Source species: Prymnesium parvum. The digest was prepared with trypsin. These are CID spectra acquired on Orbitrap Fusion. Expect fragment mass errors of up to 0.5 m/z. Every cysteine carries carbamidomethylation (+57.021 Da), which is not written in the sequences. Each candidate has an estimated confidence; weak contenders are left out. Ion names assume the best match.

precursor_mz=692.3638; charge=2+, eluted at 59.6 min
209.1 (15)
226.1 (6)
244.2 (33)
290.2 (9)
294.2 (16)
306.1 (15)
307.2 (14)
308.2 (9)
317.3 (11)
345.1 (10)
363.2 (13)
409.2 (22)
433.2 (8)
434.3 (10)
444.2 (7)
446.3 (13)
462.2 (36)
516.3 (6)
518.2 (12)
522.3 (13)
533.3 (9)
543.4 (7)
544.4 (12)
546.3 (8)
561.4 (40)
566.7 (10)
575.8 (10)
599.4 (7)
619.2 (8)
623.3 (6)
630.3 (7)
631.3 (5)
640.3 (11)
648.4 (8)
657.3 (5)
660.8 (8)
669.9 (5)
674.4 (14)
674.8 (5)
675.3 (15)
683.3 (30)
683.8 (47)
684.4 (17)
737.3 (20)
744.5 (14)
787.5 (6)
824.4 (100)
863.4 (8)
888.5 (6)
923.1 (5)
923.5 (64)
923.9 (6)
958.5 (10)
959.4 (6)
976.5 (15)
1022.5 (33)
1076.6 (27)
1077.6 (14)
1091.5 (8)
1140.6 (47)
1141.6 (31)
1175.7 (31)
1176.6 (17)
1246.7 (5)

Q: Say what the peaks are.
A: y2 at 244.2; y5 at 543.4; y6 at 640.3; y7 at 787.5; y8 at 888.5; y10 at 1076.6; y11 at 1175.7; y12 at 1246.7; b2 at 209.1; b3 at 308.2; b7 at 744.5; b11 at 1140.6; y2-H2O at 226.1; y6-NH3 at 623.3; b3-H2O at 290.2; p-H2O^2+ at 683.3; y10 isotope at 1077.6; b11 isotope at 1141.6; y11 isotope at 1176.6

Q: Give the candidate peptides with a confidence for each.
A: HAVSTTFPALDPK
Confidence: confident

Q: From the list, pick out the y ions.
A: y2, y5, y6, y7, y8, y10, y11 and y12.

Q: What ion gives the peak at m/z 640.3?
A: The identity of the m/z 640.3 peak is y6: the last 6 residues (PALDPK), charge 1+.

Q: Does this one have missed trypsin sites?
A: No missed cleavages.